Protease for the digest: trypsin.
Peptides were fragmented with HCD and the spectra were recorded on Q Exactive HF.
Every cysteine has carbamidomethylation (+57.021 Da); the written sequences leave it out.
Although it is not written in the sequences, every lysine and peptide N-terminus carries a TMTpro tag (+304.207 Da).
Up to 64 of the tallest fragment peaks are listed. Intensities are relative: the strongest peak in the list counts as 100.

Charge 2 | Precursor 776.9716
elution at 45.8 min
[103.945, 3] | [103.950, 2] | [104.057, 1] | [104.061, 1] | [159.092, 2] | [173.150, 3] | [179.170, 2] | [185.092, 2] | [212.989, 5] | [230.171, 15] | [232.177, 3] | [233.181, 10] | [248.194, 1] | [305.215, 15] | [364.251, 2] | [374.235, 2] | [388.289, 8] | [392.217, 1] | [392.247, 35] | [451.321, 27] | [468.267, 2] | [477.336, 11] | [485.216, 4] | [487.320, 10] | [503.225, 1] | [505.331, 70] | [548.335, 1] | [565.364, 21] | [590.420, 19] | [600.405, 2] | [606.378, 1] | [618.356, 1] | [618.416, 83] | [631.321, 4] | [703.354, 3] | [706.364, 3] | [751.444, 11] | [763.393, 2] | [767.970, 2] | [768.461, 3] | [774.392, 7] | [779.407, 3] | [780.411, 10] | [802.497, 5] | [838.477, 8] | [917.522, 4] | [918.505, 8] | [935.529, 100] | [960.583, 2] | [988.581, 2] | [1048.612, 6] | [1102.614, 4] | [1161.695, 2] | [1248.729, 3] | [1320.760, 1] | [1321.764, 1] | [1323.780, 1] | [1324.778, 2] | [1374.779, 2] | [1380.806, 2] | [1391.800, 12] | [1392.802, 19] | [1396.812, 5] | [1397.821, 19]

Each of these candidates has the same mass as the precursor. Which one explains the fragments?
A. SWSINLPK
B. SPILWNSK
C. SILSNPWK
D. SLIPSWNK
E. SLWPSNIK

D.

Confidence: firm, 99%
Annotation:
- 935.529: y5
- 618.416: b3
- 505.331: b2
- 392.247: b1
- 451.321: y1
- 565.364: y2
- 590.420: a3
- 305.215: intact tag
- 477.336: a2
- 751.444: y3
- 487.320: b2-H2O
- 838.477: y4
- 918.505: y5-NH3
- 1048.612: y6
- 802.497: b5
- 485.216: int PSWN
- 917.522: y5-H2O
- 1102.614: b7
- 768.461: parent-NH3 2+
- 988.581: b6
- 364.251: a1
- 159.092: immonium W
- 767.970: parent-H2O 2+
- 960.583: a6
- 468.267: y5 2+
- 600.405: b3-H2O
- 185.092: int PS
- 1161.695: y7
- 548.335: y2-NH3